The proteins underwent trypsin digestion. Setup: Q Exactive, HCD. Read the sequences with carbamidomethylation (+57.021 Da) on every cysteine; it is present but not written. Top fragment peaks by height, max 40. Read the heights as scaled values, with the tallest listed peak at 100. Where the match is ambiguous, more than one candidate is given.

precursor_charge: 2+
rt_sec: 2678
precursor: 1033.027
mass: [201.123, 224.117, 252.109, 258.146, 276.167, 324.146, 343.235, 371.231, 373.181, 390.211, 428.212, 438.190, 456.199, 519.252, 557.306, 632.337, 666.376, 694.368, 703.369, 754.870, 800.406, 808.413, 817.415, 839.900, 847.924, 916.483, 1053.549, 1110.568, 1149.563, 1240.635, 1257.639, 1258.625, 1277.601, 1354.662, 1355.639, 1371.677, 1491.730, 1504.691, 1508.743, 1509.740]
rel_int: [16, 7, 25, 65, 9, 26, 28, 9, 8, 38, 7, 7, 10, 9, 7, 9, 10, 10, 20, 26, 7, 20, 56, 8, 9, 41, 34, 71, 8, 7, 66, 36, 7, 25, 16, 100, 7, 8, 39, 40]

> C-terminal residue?
Arginine, symbol R.

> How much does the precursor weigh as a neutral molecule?
2064.039 Da, the result of (m/z minus 1.00728) times 2.

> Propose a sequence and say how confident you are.
SLGLWHNFGHVNALESQR, 99%

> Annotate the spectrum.
390.211: y3+ | 519.252: y4+ | 632.337: y5+ | 703.369: y6+ | 817.415: y7+ | 916.483: y8+ | 1053.549: y9+ | 1110.568: y10+ | 1257.639: y11+ | 1371.677: y12+ | 1508.743: y13+ | 754.870: y13++ | 847.924: y14++ | 201.123: b2+ | 258.146: b3+ | 371.231: b4+ | 557.306: b5+ | 694.368: b6+ | 808.413: b7+ | 1149.563: b10+ | 373.181: y3-NH3+ | 1354.662: y12-NH3+ | 1491.730: y13-NH3+ | 343.235: a4+ | 666.376: a6+ | 252.109: int. HN | 324.146: int. WH | 428.212: int. NALE | 438.190: int. WHN | 456.199: int. HNFG | 1509.740: y13+ M+1